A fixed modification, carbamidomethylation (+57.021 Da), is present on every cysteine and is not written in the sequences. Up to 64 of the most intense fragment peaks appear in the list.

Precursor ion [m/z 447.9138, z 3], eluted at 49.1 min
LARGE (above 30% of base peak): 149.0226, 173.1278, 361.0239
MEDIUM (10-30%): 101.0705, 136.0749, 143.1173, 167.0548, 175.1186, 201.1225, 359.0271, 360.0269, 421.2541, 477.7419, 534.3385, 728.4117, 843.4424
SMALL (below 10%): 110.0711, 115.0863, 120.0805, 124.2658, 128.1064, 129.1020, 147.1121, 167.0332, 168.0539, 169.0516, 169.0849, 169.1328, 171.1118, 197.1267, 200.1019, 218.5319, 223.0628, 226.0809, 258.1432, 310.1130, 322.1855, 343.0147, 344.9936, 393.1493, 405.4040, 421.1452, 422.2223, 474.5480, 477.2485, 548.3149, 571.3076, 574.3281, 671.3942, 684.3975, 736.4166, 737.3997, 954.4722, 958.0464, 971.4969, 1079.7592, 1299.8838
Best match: SLGLQDGHLVFR [high]
PTMs: none; Elemental formula: C60H96N18O17; Calculated mass: 1340.7201 Da; Share of listed intensity explained: 59%; Bond coverage: 10 of 11; Protein match: Basement membrane-specific heparan sulfate proteoglycan core protein (HSPG2, P98160); Protein's organism: Homo sapiens; Measured neutral mass: 1340.720 Da; Order not fixed by the main ion series: S1-L2
Ion assignments:
101.07 → immonium Q
110.07 → immonium H
120.08 → immonium F
143.12 → LG-CO internal
171.11 → LG internal
173.13 → a2
175.12 → y1
201.12 → b2
258.14 → b3
310.11 → DGH internal
322.19 → y2
421.25 → y3
422.22 → y7++
477.25 → y8-H2O++
477.74 → y8-NH3++
534.34 → y4
571.31 → y10++
671.39 → y5
728.41 → y6
843.44 → y7
954.47 → y8-NH3
971.50 → y8

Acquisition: The sample was taken from Homo sapiens. The sample: material: urine; method: MStern blot, Q Exactive, 75 min gradient, DDA. For these spectra the fragmentation method was HCD.